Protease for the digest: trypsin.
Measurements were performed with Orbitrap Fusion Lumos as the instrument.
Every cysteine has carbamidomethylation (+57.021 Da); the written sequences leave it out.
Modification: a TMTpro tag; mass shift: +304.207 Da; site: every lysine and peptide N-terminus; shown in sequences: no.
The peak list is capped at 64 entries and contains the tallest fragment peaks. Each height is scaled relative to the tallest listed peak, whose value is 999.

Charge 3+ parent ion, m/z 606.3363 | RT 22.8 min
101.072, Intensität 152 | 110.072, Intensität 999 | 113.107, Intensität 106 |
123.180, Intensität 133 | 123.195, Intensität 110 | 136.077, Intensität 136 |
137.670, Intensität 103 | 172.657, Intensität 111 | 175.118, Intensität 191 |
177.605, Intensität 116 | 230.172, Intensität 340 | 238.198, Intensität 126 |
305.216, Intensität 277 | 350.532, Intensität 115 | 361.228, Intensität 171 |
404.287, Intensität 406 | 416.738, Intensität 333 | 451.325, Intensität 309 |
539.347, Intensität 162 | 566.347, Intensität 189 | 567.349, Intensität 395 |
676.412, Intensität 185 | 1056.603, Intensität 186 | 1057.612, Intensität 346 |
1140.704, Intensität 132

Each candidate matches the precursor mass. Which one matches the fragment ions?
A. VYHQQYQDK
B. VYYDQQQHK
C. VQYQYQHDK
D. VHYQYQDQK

A = VYHQQYQDK. The b and y ions that match come to 5 for A, 3 for B, 3 for C and 3 for D.

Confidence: high, 99%
Peak identities: 110.072 (imm. H), 404.287 (b(1)), 567.349 (b(2)), 416.738 (b(4)++), 451.325 (y(1)), 305.216 (tag ion), 566.347 (y(2)), 676.412 (a(3)), 539.347 (a(2)), 101.072 (imm. Q), 136.077 (imm. Y)